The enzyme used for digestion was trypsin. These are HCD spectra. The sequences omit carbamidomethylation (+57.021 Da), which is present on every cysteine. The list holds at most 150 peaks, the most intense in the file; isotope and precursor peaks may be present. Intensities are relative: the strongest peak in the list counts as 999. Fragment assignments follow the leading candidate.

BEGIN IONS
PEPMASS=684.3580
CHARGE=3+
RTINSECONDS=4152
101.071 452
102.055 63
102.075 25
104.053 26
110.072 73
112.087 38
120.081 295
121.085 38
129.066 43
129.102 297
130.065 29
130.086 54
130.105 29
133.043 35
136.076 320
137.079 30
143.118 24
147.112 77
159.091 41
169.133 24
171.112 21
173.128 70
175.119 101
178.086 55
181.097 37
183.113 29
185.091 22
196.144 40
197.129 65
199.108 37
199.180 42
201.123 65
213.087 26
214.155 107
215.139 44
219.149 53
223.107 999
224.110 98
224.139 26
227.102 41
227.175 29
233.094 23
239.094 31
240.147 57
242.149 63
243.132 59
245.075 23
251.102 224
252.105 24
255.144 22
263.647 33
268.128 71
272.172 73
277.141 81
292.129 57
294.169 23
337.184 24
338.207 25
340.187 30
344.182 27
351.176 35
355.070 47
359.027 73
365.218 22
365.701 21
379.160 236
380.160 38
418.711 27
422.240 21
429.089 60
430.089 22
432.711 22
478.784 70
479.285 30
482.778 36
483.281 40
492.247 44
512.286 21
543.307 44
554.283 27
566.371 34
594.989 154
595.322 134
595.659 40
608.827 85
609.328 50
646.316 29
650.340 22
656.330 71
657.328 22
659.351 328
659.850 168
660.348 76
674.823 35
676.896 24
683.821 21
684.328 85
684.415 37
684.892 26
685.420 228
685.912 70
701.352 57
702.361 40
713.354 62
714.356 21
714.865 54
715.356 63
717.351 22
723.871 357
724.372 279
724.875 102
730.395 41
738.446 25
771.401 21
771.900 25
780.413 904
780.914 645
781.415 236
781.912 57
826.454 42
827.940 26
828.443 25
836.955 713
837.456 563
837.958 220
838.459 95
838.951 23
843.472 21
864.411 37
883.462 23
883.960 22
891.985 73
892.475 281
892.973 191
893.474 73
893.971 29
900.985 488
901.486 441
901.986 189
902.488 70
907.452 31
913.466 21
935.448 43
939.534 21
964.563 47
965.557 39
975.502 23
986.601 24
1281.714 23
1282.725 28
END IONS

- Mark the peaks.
  175.119 = y1 +R, 272.172 = y2 +P, 730.395 = y6, 365.701 = y6^2+, 843.472 = y7 +L, 422.240 = y7^2+, 478.784 = y8^2+ +L, 543.307 = y9^2+ +E, 608.827 = y10^2+ +M, 659.351 = y11^2+ +T, 723.871 = y12^2+ +E, 780.413 = y13^2+ +L, 836.955 = y14^2+ +I, 900.985 = y15^2+ +Q, 251.102 = b2 +SY, 379.160 = b3 +Q, 492.247 = b4 +I, 255.144 = y2-NH3, 826.454 = y7-NH3, 939.534 = y8-NH3, 650.340 = y11-H2O^2+, 714.865 = y12-H2O^2+, 715.356 = y12-NH3^2+, 771.401 = y13-H2O^2+, 771.900 = y13-NH3^2+, 891.985 = y15-H2O^2+, 892.475 = y15-NH3^2+, 233.094 = b2-H2O, 717.351 = b6-NH3, 223.107 = a2, 173.128 = internal-LS-CO, 183.113 = internal-LS-H2O, 199.180 = internal-IL-CO, 201.123 = internal-LS, 214.155 = internal-QI-CO, 215.139 = internal-LE-CO, 227.175 = internal-IL, 242.149 = internal-QI, 243.132 = internal-LE, 292.129 = internal-YQ, 344.182 = internal-LET, 101.071 = imm(Q), 102.055 = imm(E), 104.053 = imm(M), 112.087 = imm(R-NH3), 136.076 = imm(Y), 102.075 = imm(Q) isotope, 137.079 = imm(Y) isotope, 224.110 = a2 isotope, 252.105 = b2 isotope, 380.160 = b3 isotope, 479.285 = y8^2+ isotope, 609.328 = y10^2+ isotope, 659.850 = y11^2+ isotope, 660.348 = y11^2+ 2nd isotope, 724.372 = y12^2+ isotope, 724.875 = y12^2+ 2nd isotope, 780.914 = y13^2+ isotope, 781.415 = y13^2+ 2nd isotope, 781.912 = y13^2+ 3rd isotope, 837.456 = y14^2+ isotope, 837.958 = y14^2+ 2nd isotope, 838.459 = y14^2+ 3rd isotope, 892.973 = y15-NH3^2+ isotope, 893.474 = y15-NH3^2+ 2nd isotope, 893.971 = y15-NH3^2+ 3rd isotope, 901.486 = y15^2+ isotope, 901.986 = y15^2+ 2nd isotope, 902.488 = y15^2+ 3rd isotope

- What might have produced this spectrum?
  SYQILETMELLSQSRPR
Confidence: near certain

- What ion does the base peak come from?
  That's a2 at m/z 223.107, in other words the first 2 residues (SY), charge 1+, minus CO.

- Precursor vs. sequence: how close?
  theoretical_mz=684.3579; error=+0.2 ppm.

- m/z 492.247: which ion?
  Ion: b4. m/z: 492.247. Corresponds to the first 4 residues (SYQI), charge 1+.